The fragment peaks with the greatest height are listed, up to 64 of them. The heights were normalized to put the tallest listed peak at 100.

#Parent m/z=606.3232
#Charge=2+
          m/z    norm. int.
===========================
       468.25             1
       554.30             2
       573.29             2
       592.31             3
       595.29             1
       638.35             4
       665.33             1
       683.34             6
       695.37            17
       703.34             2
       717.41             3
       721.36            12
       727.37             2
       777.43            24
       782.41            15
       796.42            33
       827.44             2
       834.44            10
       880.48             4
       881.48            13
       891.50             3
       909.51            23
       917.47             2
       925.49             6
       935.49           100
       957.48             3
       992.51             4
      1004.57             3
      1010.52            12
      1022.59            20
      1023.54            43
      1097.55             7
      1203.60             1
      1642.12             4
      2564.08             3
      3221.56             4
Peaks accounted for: 592.31 [y5], 721.36 [y6 +E], 834.44 [y7 +L], 935.49 [y8 +T], 468.25 [y8(2+)], 703.34 [y6-H2O]
Ranked matches:
1. YITLESNLMK | 90%
Calculated mass: 1210.6268 Da | Precursor mass error: +4.2 ppm | Explained intensity: 32% | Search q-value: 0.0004 | Protein match: Germination protease (gpr, Q182F6) | Residues the ladder does not order: Y1-I2, S6-K10

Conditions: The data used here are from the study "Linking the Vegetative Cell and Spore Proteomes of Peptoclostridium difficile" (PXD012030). The material is from Clostridioides difficile 630. Recorded for this sample: strain: 630; method: 15N metabolic labelling; ZIC-HILIC fractionation; nanoLC FT-ICR MS/MS. The sample was digested using trypsin.